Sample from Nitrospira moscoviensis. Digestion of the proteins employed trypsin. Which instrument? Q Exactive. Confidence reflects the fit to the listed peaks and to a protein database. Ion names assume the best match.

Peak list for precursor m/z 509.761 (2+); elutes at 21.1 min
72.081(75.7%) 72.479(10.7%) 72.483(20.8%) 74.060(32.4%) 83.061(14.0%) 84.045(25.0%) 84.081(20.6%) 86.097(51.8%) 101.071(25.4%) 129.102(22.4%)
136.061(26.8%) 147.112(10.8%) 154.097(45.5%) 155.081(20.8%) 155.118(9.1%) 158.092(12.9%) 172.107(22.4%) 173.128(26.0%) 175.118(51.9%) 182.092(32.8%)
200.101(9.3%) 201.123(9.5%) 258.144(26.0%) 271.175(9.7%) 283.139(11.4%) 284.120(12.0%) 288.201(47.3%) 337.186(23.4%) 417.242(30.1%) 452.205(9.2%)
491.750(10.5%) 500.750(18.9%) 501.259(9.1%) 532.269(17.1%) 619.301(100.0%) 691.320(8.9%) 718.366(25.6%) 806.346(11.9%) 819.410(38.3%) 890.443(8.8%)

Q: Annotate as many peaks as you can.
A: y(1) +R 175.118 | y(2) +I 288.201 | y(3) +E 417.242 | y(4) +D 532.269 | y(5) +S 619.301 | y(6) +V 718.366 | y(7) +T 819.410 | y(8) +A 890.443 | b(2) +QA 200.101 | y(1)-NH3 158.092 | y(2)-NH3 271.175 | b(2)-H2O 182.092 | b(3)-H2O 283.139 | b(3)-NH3 284.120 | a(1) 101.071 | a(2) 172.107 | parent-H2O 2+ 500.750 | TV-CO internal 173.128 | TV internal 201.123 | imm V 72.081 | imm T 74.060 | imm E-H2O 84.045 | imm L/I 86.097

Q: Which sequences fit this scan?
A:
1. QATVSDEIR | 0.99

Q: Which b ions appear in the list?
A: b2.